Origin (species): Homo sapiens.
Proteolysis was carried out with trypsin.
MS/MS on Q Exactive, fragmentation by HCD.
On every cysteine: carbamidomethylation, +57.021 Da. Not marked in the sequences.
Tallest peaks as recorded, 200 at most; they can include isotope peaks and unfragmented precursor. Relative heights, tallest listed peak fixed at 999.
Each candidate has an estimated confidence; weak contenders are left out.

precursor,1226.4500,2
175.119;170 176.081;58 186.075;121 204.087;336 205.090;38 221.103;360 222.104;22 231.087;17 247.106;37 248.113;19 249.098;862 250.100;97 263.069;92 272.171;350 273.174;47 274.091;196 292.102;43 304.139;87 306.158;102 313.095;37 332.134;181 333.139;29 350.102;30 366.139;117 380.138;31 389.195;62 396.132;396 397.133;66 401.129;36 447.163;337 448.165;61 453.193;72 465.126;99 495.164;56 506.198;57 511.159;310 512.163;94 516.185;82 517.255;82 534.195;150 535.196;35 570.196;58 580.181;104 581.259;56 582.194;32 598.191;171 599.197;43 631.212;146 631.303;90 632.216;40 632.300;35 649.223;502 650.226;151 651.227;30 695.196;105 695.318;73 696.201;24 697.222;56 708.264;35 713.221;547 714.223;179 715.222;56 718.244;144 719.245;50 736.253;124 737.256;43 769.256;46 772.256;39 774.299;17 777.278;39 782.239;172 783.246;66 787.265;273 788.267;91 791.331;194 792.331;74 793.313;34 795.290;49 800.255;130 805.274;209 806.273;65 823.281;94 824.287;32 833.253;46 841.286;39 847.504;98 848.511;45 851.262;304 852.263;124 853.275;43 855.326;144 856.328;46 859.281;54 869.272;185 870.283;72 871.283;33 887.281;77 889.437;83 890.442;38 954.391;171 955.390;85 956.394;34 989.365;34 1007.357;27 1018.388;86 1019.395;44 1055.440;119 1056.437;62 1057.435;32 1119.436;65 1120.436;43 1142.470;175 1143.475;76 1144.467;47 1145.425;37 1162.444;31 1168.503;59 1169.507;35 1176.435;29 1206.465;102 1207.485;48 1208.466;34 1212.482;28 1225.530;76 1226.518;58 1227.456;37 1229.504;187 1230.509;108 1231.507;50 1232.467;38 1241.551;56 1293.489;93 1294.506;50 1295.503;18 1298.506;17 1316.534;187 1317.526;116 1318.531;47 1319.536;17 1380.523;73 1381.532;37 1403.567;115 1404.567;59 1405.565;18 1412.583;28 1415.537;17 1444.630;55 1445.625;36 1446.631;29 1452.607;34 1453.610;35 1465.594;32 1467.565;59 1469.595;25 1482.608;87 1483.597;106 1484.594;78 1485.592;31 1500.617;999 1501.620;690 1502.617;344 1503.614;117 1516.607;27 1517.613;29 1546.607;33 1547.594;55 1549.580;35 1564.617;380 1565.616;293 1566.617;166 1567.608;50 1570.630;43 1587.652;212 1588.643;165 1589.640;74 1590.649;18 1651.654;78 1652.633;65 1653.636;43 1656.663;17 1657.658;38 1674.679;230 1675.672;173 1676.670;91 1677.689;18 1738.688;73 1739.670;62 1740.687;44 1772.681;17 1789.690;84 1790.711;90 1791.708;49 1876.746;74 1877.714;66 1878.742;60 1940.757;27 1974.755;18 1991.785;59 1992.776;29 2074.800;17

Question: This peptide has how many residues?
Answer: 21 residues long.

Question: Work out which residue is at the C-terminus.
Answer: It is arginine (R).

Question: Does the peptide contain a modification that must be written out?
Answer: Affirmative: oxidation on M19.

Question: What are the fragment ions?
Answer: 175.119 -> y(1), 248.113 -> b(2)-H2O, 249.098 -> b(2)-NH3, 250.100 -> b(2)-NH3 isotope, 306.158 -> y(2), 380.138 -> b(3)-NH3, 389.195 -> y(3)-CH4SO, 453.193 -> y(3), 495.164 -> b(4)-NH3, 517.255 -> y(4)-CH4SO, 581.259 -> y(4), 582.194 -> b(5)-NH3, 697.222 -> b(6)-NH3, 774.299 -> y(13)-NH3 2+, 791.331 -> y(6)-CH4SO, 792.331 -> y(6)-CH4SO isotope, 855.326 -> y(6), 856.328 -> y(6) isotope, 954.391 -> y(7)-CH4SO, 955.390 -> y(7)-CH4SO isotope, 956.394 -> y(7)-CH4SO 2nd isotope, 1018.388 -> y(7), 1019.395 -> y(7) isotope, 1055.440 -> y(8)-CH4SO, 1056.437 -> y(8)-CH4SO isotope, 1057.435 -> y(8)-CH4SO 2nd isotope, 1119.436 -> y(8), 1120.436 -> y(8) isotope, 1142.470 -> y(9)-CH4SO, 1143.475 -> y(9)-CH4SO isotope, 1162.444 -> y(20) 2+, 1206.465 -> y(9), 1229.504 -> y(10)-CH4SO, 1230.509 -> y(10)-CH4SO isotope, 1231.507 -> y(10)-CH4SO 2nd isotope, 1293.489 -> y(10), 1316.534 -> y(11)-CH4SO, 1380.523 -> y(11), 1381.532 -> y(11) isotope, 1403.567 -> y(12)-CH4SO, 1404.567 -> y(12)-CH4SO isotope, 1405.565 -> y(12)-CH4SO 2nd isotope, 1467.565 -> y(12), 1500.617 -> y(13)-CH4SO, 1501.620 -> y(13)-CH4SO isotope, 1502.617 -> y(13)-CH4SO 2nd isotope, 1503.614 -> y(13)-CH4SO 3rd isotope, 1546.607 -> y(13)-H2O, 1547.594 -> y(13)-NH3, 1564.617 -> y(13), 1565.616 -> y(13) isotope, 1566.617 -> y(13) 2nd isotope, 1567.608 -> y(13) 3rd isotope, 1587.652 -> y(14)-CH4SO, 1588.643 -> y(14)-CH4SO isotope, 1589.640 -> y(14)-CH4SO 2nd isotope, 1590.649 -> y(14)-CH4SO 3rd isotope, 1651.654 -> y(14), 1674.679 -> y(15)-CH4SO, 1675.672 -> y(15)-CH4SO isotope, 1676.670 -> y(15)-CH4SO 2nd isotope, 1738.688 -> y(15), 1876.746 -> y(17)-CH4SO, 1940.757 -> y(17)

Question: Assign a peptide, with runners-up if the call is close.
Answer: QHMDSDSSPSSSSTYCNQM[Oxidation]MR
How sure: very likely
Next best: QHMDSDSSPSSSSTYCNQMM[Oxidation]R (long shot)
Localization is not certain.

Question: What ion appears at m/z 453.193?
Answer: The signal at m/z 453.193 is annotated y(3): the last 3 residues (MMR), charge 1+.

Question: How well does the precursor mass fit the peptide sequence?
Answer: The theoretical value, m/z 1226.4670, yields a relative error of -13.9 ppm.

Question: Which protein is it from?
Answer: Ribonuclease pancreatic (RNASE1, P07998), residues 39 to 59.

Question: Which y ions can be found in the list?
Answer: y1, y2, y3, y4, y6, y7, y8, y9, y10, y11, y12, y13, y14, y15, y17 and y20.